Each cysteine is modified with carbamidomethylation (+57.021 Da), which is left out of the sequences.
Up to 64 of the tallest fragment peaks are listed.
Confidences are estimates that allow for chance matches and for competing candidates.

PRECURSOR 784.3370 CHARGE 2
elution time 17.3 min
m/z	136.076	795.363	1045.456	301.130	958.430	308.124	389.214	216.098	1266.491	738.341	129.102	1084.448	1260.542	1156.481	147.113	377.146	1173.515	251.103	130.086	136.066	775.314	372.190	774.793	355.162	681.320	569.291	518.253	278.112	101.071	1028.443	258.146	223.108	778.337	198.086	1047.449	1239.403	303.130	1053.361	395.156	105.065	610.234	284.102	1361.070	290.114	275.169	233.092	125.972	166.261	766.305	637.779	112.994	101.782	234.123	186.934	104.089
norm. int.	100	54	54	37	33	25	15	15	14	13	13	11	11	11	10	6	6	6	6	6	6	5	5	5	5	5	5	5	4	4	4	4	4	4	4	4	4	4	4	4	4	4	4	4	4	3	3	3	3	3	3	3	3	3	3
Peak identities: 147.11: y1 +K | 275.17: y2 +Q | 389.21: y3 +N | 518.25: y4 +E | 681.32: y5 +Y | 738.34: y6 +G | 795.36: y7 +G | 958.43: y8 +Y | 1045.46: y9 +S | 1173.52: y10 +Q | 1260.54: y11 +S | 308.12: b3 +SGY | 395.16: b4 +S | 129.10: y1-H2O | 130.09: y1-NH3 | 258.15: y2-NH3 | 372.19: y3-NH3 | 778.34: y7-NH3 | 1156.48: y10-NH3 | 290.11: b3-H2O | 377.15: b4-H2O | 198.09: int. SQ-H2O | 216.10: int. SQ | 223.11: int. YS-CO | 233.09: int. YS-H2O | 251.10: int. YS | 278.11: int. YGG | 303.13: int. SQS | 101.07: imm(Q) | 136.08: imm(Y)
Candidate: SGYSQSYGGYENQK - very strong
PTMs: none | Monoisotopic mass: 1566.6587 Da | Error: +0.5 ppm | Matched intensity: 75% | Bonds covered: 11 of 13 | Protein match: TATA-binding protein-associated factor 2N (TAF15, Q92804) | Organism: Homo sapiens | Observed mass: 1566.659 Da

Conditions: The sample was taken from Homo sapiens. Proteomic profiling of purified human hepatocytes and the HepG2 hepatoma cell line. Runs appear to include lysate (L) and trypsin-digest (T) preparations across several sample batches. Sample details: method: Q Exactive, LC-MS/MS. Dissociation method: HCD.